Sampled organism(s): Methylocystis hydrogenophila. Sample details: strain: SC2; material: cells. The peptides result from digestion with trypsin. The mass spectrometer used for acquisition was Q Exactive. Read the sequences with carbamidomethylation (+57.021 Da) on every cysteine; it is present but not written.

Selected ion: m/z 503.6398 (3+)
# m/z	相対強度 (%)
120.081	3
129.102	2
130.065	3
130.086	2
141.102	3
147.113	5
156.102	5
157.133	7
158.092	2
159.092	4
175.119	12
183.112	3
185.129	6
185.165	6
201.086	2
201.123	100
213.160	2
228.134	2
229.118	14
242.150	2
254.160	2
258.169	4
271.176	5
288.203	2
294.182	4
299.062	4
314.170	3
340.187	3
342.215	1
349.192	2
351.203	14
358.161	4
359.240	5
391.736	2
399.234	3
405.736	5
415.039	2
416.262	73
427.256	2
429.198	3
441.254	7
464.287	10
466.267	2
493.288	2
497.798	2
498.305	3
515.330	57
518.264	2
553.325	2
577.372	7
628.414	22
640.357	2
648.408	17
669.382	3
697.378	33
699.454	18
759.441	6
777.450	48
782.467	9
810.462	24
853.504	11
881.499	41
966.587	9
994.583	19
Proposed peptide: RPLWSGLALVGALR 0.99
Chemical formula: C70H117N21O16; Calculated monoisotopic mass: 1507.8987 Da; Error: -0.8 ppm; Cleavages seen: 11 of 13; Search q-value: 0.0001; Protein: UDP-N-acetylmuramoyl-tripeptide--D-alanyl-D-alanine ligase (murF, A0ABX6EK33)
Fragment matches: 175.119 is y1 | 288.203 is y2 | 359.240 is y3 | 416.262 is y4 | 515.330 is y5 | 258.169 is y5 2+ | 628.414 is y6 | 699.454 is y7 | 254.160 is b2 | 553.325 is b4 | 640.357 is b5 | 697.378 is b6 | 349.192 is b6 2+ | 810.462 is b7 | 405.736 is b7 2+ | 881.499 is b8 | 441.254 is b8 2+ | 994.583 is b9 | 497.798 is b9 2+ | 158.092 is y1-NH3 | 271.176 is y2-NH3 | 342.215 is y3-NH3 | 399.234 is y4-NH3 | 498.305 is y5-NH3 | 340.187 is b6-H2O 2+ | 669.382 is a6 | 782.467 is a7 | 853.504 is a8 | 966.587 is a9 | 157.133 is internal LA-CO | 185.129 is internal LA | 185.165 is internal LV-CO | 213.160 is internal LV | 228.134 is internal VGA | 242.150 is internal GLA | 159.092 is imm. W
Probable co-eluting peptide: DIEALLGFK (2+, m/z 503.28): 147.113 is y1 | 229.118 is b2 | 294.182 is y2 | 351.203 is y3 | 358.161 is b3 | 429.198 is b4 | 464.287 is y4 | 577.372 is y5 | 648.408 is y6 | 777.450 is y7